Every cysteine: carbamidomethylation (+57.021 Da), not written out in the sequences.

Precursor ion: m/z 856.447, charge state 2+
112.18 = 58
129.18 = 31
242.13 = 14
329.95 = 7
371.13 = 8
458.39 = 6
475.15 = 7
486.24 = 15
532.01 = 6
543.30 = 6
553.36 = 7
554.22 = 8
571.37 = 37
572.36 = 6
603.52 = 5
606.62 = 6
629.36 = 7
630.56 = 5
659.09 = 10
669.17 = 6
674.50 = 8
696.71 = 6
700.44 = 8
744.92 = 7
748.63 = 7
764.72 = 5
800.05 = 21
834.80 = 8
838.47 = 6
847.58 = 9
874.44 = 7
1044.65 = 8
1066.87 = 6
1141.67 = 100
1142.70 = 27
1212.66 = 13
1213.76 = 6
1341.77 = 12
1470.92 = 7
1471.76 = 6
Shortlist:
1) LKEEAPGLEAAQGEAAK: 0.99
Modified residues: none; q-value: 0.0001; Protein: Serine--tRNA ligase (serS, A9VY49); Residues: 80-96; Taxon: Methylorubrum extorquens; Neutral mass: 1710.879 Da; Order not shown by the fragments: G7-L8, E9-A10, G13-K17
Labelled peaks:
129.18  y1-H2O
242.13  b2
371.13  b3
458.39  y5-NH3
475.15  y5
543.30  a5
553.36  b5-H2O
554.22  b5-NH3
571.37  b5
572.36  b5 13C
603.52  y6
674.50  y7
800.05  y16++
838.47  b8
847.58  precursor-H2O++
874.44  y9
1044.65  y11
1141.67  y12
1142.70  y12 13C
1212.66  y13
1213.76  y13 13C
1341.77  y14
1470.92  y15
1471.76  y15 13C

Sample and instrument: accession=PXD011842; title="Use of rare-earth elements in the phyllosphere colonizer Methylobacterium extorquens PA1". organism=Methylorubrum extorquens PA1. Recorded for this sample: strain: PA1; material: bacterial cells. Proteins were subjected to digestion with trypsin. Measured on Orbitrap Fusion (HCD). Expect fragment mass errors of up to 0.5 m/z.